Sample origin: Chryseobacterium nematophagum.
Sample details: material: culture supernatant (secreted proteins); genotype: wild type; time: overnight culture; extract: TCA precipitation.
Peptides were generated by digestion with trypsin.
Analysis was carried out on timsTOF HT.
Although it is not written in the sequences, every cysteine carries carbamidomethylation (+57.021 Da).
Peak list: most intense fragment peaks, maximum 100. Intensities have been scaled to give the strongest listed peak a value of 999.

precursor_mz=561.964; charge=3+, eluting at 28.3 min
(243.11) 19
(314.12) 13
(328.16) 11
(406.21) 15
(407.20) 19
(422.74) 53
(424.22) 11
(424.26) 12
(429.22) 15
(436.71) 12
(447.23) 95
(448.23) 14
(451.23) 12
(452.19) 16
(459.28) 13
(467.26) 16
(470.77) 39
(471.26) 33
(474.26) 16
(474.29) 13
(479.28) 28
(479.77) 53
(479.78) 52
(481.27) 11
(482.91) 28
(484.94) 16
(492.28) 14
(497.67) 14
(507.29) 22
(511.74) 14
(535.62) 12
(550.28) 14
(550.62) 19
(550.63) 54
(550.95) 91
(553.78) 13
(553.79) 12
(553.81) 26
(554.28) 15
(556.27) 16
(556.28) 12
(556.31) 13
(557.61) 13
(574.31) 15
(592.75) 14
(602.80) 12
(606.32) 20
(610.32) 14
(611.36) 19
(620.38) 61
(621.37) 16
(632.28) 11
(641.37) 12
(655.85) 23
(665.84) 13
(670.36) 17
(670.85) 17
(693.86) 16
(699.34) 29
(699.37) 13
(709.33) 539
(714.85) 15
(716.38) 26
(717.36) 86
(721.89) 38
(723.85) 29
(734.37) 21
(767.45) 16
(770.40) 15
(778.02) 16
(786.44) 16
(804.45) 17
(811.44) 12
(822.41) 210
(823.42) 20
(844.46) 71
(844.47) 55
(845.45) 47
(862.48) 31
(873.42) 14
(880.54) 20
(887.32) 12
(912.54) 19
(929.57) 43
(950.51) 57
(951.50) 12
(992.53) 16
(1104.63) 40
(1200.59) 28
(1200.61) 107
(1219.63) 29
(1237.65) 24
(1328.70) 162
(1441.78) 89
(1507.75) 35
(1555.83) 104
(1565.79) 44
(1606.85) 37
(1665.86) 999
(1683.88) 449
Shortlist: {"QNLKSYKIFDQSGR": "almost certain"}
Elemental formula: C74H118N22O23
Protein match: T9SS C-terminal target domain-containing protein (D1632_13610, A0A3M7L9H3)
Residues: 223-236
Species: Chryseobacterium nematophagum
Observed mass: 1682.870 Da
Stretches of unproven order: S5-Y6, F9-D10, Q11-R14
Assigned peaks:
y4 447.23
y6 709.33
y7 822.41
y8 950.51
y10 1200.61
y11 1328.70
y12 1441.78
y12+++ 481.27
y13 1555.83
b2 243.11
b6 734.37
b7 862.48
b10 1237.65
y4-H2O 429.22
y11-H2O++ 655.85
b4-NH3 467.26
b6-H2O 716.38
b6-NH3 717.36
b7-H2O 844.47
b7-NH3 845.45
b7-H2O++ 422.74
b8-H2O++ 479.28
b8-NH3++ 479.77
b9-H2O 1104.63
b10-H2O 1219.63
b10-H2O++ 610.32
p 1683.88
internal LKSY 492.28
internal KSYK 507.29